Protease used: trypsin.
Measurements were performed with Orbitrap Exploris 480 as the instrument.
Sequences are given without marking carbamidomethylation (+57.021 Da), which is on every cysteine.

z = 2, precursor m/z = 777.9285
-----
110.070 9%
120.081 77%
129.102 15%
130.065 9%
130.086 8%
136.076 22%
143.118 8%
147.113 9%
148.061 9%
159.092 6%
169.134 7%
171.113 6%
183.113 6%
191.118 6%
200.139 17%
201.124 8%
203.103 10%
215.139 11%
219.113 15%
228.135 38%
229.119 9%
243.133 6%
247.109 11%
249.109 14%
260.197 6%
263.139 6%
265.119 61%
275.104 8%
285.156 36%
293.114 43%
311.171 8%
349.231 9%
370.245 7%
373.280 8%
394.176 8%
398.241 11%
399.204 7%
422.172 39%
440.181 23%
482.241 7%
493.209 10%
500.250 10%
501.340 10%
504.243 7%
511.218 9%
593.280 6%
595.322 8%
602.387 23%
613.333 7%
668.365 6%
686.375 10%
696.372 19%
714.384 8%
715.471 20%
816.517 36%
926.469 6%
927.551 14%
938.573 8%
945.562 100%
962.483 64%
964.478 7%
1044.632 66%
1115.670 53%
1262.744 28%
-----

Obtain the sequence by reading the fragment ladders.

Precursor: m/z 777.9285; charge: 2+; neutral mass: 1553.842 Da.

Beginning at water plus a proton (19.018), read the y ions from the C-terminus:
y1 147.113: +128.095 = K
y2 260.197: +113.084 = L/I
y3 373.280: +113.083 = L/I
y4 501.340: +128.060 = Q
y5 602.387: +101.047 = T
y6 715.471: +113.084 = L/I
y7 816.517: +101.046 = T
y8 945.562: +129.045 = E
y9 1044.632: +99.070 = V
y10 1115.670: +71.038 = A
y11 1262.744: +147.074 = F
Whole peptide (MH+) minus the last y ion: 292.11 = a gap, perhaps E + Y

b series from the N-terminal end, starting value H+ (1.007):
b2 293.114: +292.107 = a gap, perhaps E + Y
b3 440.181: +147.067 = F
b4 511.218: +71.037 = A

These steps get as far as [292.107]FAVETLTQLLK, leaving the gaps open. I and L are not distinguished.

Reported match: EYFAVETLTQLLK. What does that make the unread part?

Gap 292.107 -> EY (292.106)
The peptide's calculated mass is 1553.834 Da.

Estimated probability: 0.99
Marked peaks: 147.11 y(1), 260.20 y(2), 373.28 y(3), 501.34 y(4), 602.39 y(5), 715.47 y(6), 816.52 y(7), 945.56 y(8), 1044.63 y(9), 1115.67 y(10), 1262.74 y(11), 293.11 b(2), 440.18 b(3), 511.22 b(4), 129.10 y(1)-H2O, 130.09 y(1)-NH3, 349.23 y(6)-H2O(2+), 927.55 y(8)-H2O, 275.10 b(2)-H2O, 422.17 b(3)-H2O, 493.21 b(4)-H2O, 265.12 a(2), 143.12 int AV-CO, 171.11 int AV, 191.12 int FA-CO, 201.12 int VE-CO, 215.14 int TL, 219.11 int FA, 229.12 int VE, 120.08 imm(F), 136.08 imm(Y)